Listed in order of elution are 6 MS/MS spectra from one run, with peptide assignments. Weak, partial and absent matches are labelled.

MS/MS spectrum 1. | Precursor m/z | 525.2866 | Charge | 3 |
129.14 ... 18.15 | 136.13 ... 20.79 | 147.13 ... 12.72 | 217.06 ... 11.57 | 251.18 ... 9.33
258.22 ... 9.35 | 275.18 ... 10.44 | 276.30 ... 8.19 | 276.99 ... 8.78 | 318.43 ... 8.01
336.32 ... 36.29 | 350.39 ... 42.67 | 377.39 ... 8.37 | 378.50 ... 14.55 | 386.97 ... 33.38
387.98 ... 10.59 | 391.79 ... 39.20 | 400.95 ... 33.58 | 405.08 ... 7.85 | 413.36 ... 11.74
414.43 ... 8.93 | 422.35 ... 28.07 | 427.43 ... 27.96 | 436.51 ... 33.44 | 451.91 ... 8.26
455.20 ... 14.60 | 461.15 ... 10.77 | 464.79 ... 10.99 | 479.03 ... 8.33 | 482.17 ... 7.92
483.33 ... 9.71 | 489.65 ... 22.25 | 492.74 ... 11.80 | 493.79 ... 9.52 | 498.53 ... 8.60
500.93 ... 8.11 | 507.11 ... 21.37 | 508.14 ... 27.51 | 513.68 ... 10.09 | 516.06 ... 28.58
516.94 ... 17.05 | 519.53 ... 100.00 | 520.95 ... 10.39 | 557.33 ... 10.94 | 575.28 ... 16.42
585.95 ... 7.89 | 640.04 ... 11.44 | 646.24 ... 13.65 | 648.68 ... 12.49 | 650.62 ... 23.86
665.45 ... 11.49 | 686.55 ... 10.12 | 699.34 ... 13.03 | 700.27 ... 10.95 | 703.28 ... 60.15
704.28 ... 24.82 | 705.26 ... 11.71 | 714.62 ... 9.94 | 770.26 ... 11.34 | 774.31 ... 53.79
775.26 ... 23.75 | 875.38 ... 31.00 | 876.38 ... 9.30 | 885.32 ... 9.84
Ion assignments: y1 = 147.13, y2 = 275.18, y4 = 461.15, y5 = 575.28, y6 = 646.24, y7 = 703.28, y8 = 774.31, y9 = 875.38, b3 = 455.20, b5 = 699.34, b5(2+) = 350.39, b6(2+) = 400.95, b7(2+) = 436.51, b8(2+) = 464.79, b10(2+) = 557.33, b11(2+) = 585.95, b13(2+) = 714.62, parent-H2O(3+) = 519.53, y7 isotope = 704.28, y8 isotope = 775.26, y9 isotope = 876.38
Candidate sequences: {"RK[Carbamidomethyl]LPFTAGANGEQK": "60%", "[Carbamidomethyl]-RKLPFTAGANGEQK": "10%"}
Positional isomers that this scan does not fully resolve.

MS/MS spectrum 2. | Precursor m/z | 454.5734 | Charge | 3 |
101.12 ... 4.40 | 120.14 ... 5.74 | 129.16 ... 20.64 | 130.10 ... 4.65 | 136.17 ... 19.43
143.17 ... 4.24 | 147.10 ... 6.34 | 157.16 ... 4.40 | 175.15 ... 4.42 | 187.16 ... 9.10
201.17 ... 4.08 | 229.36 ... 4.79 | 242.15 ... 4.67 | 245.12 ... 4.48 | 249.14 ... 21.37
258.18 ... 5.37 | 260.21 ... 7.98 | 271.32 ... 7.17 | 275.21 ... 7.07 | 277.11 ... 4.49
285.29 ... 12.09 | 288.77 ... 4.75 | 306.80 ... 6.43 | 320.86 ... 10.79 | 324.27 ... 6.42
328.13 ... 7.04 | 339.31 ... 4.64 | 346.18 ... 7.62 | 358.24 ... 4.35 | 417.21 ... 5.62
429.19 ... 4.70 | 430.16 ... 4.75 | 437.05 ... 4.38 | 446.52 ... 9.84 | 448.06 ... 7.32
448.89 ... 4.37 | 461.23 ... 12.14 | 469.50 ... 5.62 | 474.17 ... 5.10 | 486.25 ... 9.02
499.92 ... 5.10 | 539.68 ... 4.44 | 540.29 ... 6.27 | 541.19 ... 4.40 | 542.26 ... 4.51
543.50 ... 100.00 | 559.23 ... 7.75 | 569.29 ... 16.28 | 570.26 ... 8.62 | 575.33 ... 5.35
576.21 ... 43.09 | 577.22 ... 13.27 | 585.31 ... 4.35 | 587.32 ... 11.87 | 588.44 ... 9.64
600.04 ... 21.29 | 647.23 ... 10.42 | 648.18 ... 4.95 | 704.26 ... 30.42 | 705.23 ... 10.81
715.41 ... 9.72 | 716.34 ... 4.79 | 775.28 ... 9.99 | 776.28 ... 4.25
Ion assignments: y1 = 147.10, y2 = 275.21, y4 = 461.23, y5 = 576.21, y6 = 647.23, y6(2+) = 324.27, y7 = 704.26, y8 = 775.28, b2 = 242.15, b3 = 339.31, b4 = 486.25, b5 = 587.32, b7 = 715.41, b7(2+) = 358.24, b5-H2O = 569.29, b6-H2O(2+) = 320.86, a1 = 101.12, y5 isotope = 577.22, y6 isotope = 648.18, y7 isotope = 705.23, b7 isotope = 716.34, y8 isotope = 776.28
Candidate sequences: {"KLPFTAGAN[Deamidated]GEQK": "98%"}
Calculated monoisotopic mass: 1360.6987 Da; Explained intensity: 37%; Residues the ladder does not order: K1-L2, G10-E11

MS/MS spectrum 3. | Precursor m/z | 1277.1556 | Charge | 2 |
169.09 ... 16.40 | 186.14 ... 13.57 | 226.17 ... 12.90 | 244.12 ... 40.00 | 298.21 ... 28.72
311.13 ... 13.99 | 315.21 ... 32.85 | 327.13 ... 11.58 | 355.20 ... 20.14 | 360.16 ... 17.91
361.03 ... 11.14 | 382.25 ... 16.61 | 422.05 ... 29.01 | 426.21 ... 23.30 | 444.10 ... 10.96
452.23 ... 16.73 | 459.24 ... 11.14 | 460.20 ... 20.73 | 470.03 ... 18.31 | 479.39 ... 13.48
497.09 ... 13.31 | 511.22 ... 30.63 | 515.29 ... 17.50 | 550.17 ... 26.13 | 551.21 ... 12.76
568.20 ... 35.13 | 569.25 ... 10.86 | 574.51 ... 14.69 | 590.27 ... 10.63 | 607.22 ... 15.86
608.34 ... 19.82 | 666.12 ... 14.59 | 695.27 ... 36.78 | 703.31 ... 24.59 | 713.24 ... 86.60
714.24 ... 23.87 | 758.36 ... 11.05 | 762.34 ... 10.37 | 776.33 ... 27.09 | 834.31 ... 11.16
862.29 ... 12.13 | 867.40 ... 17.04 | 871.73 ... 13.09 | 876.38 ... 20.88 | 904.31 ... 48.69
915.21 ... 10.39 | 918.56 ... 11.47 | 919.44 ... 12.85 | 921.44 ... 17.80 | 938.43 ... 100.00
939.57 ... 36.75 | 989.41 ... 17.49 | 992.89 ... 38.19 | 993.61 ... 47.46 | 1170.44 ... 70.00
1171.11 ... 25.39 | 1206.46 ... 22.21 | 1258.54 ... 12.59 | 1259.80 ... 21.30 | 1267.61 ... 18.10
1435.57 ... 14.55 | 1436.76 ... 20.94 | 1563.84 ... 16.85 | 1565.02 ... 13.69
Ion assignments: y2 = 244.12, y3 = 315.21, y4 = 444.10, y5 = 515.29, y7 = 713.24, y9 = 938.43, y14 = 1435.57, y15 = 1563.84, y17(2+) = 867.40, y20(2+) = 992.89, y24(2+) = 1170.44, b4 = 311.13, b5 = 382.25, b6 = 511.22, b7 = 568.20, b9 = 762.34, b11 = 876.38, b12 = 989.41, y2-H2O = 226.17, y3-NH3 = 298.21, y4-H2O = 426.21, y9-NH3 = 921.44, b7-H2O = 550.17, a3 = 186.14, parent-H2O(2+) = 1267.61, b7-H2O isotope = 551.21, b7 isotope = 569.25, y7 isotope = 714.24, y9 isotope = 939.57, y15 isotope = 1565.02
Candidate sequences: {"AAAPAEGPPGGIQPEAAEPKPTAEAPK selected as M+1": "99%"}
Calculated monoisotopic mass: 2551.2918 Da; Explained intensity: 56%; Residues the ladder does not order: P14-E18, P19-K20, P21-T22, P26-K27

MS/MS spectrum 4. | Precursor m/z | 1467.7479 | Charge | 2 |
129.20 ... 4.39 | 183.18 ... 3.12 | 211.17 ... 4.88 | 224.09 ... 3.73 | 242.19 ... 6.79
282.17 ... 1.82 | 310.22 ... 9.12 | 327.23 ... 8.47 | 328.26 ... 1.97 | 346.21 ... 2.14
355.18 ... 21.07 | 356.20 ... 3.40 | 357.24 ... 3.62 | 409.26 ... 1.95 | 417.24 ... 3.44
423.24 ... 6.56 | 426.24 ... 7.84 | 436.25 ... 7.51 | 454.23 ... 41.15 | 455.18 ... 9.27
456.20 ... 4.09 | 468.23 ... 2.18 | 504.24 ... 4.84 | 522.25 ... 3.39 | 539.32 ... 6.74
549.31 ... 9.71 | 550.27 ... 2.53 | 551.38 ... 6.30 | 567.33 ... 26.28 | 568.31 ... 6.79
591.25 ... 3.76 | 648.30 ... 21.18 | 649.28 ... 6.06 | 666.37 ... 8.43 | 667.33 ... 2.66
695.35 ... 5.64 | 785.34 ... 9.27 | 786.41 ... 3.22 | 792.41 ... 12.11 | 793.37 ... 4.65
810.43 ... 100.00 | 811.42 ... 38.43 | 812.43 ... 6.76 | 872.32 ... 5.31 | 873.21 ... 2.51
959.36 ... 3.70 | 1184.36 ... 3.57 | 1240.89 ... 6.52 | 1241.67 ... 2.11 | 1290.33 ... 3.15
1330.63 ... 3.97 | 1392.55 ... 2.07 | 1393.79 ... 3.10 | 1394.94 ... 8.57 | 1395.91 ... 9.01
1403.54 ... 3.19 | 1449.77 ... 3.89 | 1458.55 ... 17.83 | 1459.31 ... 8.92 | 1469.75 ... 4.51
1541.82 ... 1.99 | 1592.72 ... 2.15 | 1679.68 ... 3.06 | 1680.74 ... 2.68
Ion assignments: y3 = 346.21, y4 = 417.24, y5 = 504.24, y6 = 591.25, y7 = 648.30, y8 = 785.34, y9 = 872.32, y10 = 959.36, y15 = 1392.55, y17 = 1592.72, y18 = 1679.68, y26(2+) = 1290.33, b3 = 242.19, b4 = 355.18, b5 = 454.23, b6 = 567.33, b7 = 695.35, b8 = 810.43, b15 = 1541.82, b3-H2O = 224.09, b5-H2O = 436.25, b6-H2O = 549.31, b8-H2O = 792.41, a4 = 327.23, a5 = 426.24, a6 = 539.32, parent-H2O(2+) = 1458.55, b4 isotope = 356.20, b5 isotope = 455.18, b6 isotope = 568.31, y7 isotope = 649.28, y8 isotope = 786.41, b8 isotope = 811.42, y9 isotope = 873.21, y18 isotope = 1680.74
Candidate sequences: {"GSPLVLKDPSLFSSLSASSTSSHGSSAAQK selected as M+1": "99%"}
Calculated monoisotopic mass: 2932.4778 Da; Explained intensity: 75%; Residues the ladder does not order: G1-P3, P9-F12, S14-L15, S16-T20, A28-K30

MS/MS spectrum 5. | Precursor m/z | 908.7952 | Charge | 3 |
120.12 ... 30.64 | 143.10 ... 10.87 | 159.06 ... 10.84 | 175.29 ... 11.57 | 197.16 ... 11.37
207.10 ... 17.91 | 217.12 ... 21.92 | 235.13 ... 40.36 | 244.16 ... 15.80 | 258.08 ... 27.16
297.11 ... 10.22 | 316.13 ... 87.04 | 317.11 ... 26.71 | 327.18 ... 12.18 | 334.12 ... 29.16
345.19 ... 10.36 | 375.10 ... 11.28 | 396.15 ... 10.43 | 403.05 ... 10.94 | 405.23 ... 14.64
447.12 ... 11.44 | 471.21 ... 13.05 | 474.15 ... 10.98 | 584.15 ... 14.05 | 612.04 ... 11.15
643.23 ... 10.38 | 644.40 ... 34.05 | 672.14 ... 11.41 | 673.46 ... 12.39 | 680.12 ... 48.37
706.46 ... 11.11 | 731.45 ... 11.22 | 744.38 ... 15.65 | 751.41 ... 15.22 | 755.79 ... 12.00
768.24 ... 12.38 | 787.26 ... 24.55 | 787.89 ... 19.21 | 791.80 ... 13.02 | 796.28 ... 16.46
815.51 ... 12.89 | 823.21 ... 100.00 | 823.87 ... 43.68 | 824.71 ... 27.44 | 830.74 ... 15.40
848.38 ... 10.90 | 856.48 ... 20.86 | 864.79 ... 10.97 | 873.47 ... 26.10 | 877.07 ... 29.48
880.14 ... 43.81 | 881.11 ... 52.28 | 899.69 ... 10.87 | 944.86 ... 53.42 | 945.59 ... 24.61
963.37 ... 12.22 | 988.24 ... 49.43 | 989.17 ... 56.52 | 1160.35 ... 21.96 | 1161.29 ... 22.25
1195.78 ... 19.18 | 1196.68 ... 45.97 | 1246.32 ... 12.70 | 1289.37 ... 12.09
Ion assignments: y1 = 175.29, y8 = 963.37, y11(2+) = 644.40, y12(2+) = 680.12, y13(2+) = 744.38, y14(2+) = 787.89, y15(2+) = 823.21, y16(2+) = 880.14, y17(2+) = 944.86, y18(2+) = 988.24, y22(2+) = 1160.35, y23(2+) = 1195.78, y24(3+) = 830.74, b2 = 235.13, b3 = 334.12, b4 = 405.23, b18(2+) = 881.11, y7-H2O = 848.38, y8-H2O = 945.59, b2-H2O = 217.12, b3-H2O = 316.13, b5-H2O = 474.15, b8-H2O = 731.45, a2 = 207.10, immonium F = 120.12
Candidate sequences: {"FSVASSGLSENASQAPARPLSTNLYR selected as M+1": "35%", "FSVASSGLSENASQ[Deamidated]APARPLSTNLYR": "35%", "FSVASSGLSEN[Deamidated]ASQAPARPLSTNLYR": "10%"}

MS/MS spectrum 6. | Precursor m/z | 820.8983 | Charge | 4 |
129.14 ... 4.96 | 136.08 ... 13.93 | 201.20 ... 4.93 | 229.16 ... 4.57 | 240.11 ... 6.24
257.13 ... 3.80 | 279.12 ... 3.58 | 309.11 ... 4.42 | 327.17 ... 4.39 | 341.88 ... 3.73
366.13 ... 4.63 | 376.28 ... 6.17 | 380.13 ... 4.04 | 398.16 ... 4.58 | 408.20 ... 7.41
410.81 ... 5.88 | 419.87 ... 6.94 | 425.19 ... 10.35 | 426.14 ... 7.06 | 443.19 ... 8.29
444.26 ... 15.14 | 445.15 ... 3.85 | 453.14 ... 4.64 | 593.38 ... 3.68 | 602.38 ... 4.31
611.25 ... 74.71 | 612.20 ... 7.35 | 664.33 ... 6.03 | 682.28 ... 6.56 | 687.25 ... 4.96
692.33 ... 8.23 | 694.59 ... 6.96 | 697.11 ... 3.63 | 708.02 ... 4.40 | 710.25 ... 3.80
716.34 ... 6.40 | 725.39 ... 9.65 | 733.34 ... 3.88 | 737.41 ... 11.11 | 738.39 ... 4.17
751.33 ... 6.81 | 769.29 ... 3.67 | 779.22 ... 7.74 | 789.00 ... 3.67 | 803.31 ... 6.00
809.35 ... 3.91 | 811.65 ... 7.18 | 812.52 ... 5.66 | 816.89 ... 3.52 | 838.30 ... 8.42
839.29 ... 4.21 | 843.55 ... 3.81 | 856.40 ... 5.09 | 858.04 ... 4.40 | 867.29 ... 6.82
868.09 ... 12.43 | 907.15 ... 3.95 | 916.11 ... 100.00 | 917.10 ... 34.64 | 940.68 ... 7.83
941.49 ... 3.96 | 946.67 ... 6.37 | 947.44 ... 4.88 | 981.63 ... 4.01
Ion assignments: y4 = 444.26, y7 = 737.41, y17(2+) = 916.11, y18(2+) = 981.63, b2 = 257.13, b4 = 443.19, b6 = 611.25, b7 = 682.28, b8 = 769.29, b9 = 856.40, b14(2+) = 725.39, b2-NH3 = 240.11, b4-H2O = 425.19, b7-H2O = 664.33, b8-H2O = 751.33, b9-H2O = 838.30, a2 = 229.16, immonium Y = 136.08, y4 isotope = 445.15, b6 isotope = 612.20, y7 isotope = 738.39, b9-H2O isotope = 839.29
Candidate sequences: {"QQSVPAASSYDSPMPPSMEDRAPLPPVPAEK selected as M+1": "99%"}
Calculated monoisotopic mass: 3278.5588 Da; Explained intensity: 56%; Residues the ladder does not order: S3-V4, P5-A6, Y10-P13, P15-L24, P25-V27, P28-K31

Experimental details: The protein sample was treated with trypsin for digestion. Fragment ions were generated by HCD. Fragment tolerance: 0.5 m/z.